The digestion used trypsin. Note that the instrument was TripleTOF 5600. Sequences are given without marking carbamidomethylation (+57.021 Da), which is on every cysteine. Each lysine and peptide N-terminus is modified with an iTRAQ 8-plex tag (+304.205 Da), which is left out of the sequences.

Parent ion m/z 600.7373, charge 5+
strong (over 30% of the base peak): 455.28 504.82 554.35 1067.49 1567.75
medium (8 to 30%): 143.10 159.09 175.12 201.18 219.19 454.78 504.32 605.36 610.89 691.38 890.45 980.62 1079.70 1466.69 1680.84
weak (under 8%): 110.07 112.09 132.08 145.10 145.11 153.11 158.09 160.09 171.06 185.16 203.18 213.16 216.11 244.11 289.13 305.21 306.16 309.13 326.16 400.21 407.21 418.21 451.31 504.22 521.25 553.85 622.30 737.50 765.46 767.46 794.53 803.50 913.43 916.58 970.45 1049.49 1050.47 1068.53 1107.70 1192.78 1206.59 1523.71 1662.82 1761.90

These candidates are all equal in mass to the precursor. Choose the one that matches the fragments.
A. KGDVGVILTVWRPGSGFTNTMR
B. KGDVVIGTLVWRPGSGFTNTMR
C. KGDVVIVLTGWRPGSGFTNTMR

Which one? C, KGDVVIVLTGWRPGSGFTNTMR. How many b and y ions does each candidate match? 12 for A, 16 for B and 19 for C.

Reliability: 99%
Matched peaks: 175.12 (y1 +R) | 306.16 (y2 +M) | 407.21 (y3 +T) | 521.25 (y4 +N) | 622.30 (y5 +T) | 913.43 (y8 +SGF) | 970.45 (y9 +G) | 1067.49 (y10 +P) | 1466.69 (y13 +GWR) | 1567.75 (y14 +T) | 1680.84 (y15 +L) | 890.45 (y16^2+ +V) | 737.50 (b1 +K) | 794.53 (b2 +G) | 455.28 (b3^2+ +D) | 504.82 (b4^2+ +V) | 1107.70 (b5 +V) | 554.35 (b5^2+) | 610.89 (b6^2+ +I) | 158.09 (y1-NH3) | 289.13 (y2-NH3) | 504.22 (y4-NH3) | 1049.49 (y10-H2O) | 1050.47 (y10-NH3) | 1206.59 (y11-NH3) | 1662.82 (y15-H2O) | 1761.90 (y16-H2O) | 1079.70 (a5) | 400.21 (internal-GWR) | 112.09 (imm R-NH3)